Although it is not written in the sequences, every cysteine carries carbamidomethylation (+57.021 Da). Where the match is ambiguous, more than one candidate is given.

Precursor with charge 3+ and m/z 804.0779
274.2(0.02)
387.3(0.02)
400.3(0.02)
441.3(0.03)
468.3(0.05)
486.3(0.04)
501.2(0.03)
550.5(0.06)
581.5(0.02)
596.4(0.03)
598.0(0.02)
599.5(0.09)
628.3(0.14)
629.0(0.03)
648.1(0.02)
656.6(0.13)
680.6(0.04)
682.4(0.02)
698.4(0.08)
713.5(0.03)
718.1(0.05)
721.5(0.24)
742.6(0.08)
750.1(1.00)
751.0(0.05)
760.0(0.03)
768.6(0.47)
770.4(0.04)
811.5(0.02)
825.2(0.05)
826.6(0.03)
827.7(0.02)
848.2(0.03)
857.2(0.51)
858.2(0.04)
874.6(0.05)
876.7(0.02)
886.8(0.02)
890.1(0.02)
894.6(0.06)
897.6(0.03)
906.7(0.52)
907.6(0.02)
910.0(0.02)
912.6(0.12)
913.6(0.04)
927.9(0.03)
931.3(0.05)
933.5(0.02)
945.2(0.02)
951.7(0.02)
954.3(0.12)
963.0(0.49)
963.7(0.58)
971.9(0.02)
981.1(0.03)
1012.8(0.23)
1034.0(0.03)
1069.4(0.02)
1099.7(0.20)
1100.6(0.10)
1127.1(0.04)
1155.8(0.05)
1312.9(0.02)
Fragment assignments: y10+ (1099.7); y10++ (550.5); y11++ (628.3); y12++ (721.5); y13++ (750.1); y15++ (857.2); y16++ (906.7); y17++ (963.0); y18++ (1012.8); y19++ (1069.4); b3+ (274.2); b4+ (387.3); b5+ (486.3); b6+ (599.5); b7+ (698.4); b9+ (912.6); b11+ (1155.8); b12++ (656.6); y16-H2O++ (897.6); y17-H2O++ (954.3); b6-H2O+ (581.5); b7-H2O+ (680.6); b9-H2O+ (894.6); b10-H2O+ (951.7); b9+ M+1 (913.6); y10+ M+1 (1100.6)
Sequence: TGDLVIVLTGWRPGSGYTNTM[Oxidation]R - confident, 99%
Mods: oxidation on M21; Bond coverage: 9 of 21; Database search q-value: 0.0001; Measured neutral mass: 2409.212 Da; Order not shown by the fragments: T1-D3, L8-T9, P13-R22

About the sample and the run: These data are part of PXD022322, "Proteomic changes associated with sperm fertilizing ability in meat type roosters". The biological source of the sample is Gallus gallus. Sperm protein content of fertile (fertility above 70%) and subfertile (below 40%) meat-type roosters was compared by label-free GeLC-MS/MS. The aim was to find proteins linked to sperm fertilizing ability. Sperm proteins separated by SDS-PAGE, gel slices reduced, alkylated, trypsin digested; nanoLC (C18, 90 min gradient) on LTQ Orbitrap Velos, positive DDA, CID, triplicate injections. Sample conditions: material: spermatozoa. Proteolytic enzyme: trypsin. MS/MS acquired on LTQ Orbitrap Velos. Low-resolution MS/MS; allow 0.5 m/z on fragment masses.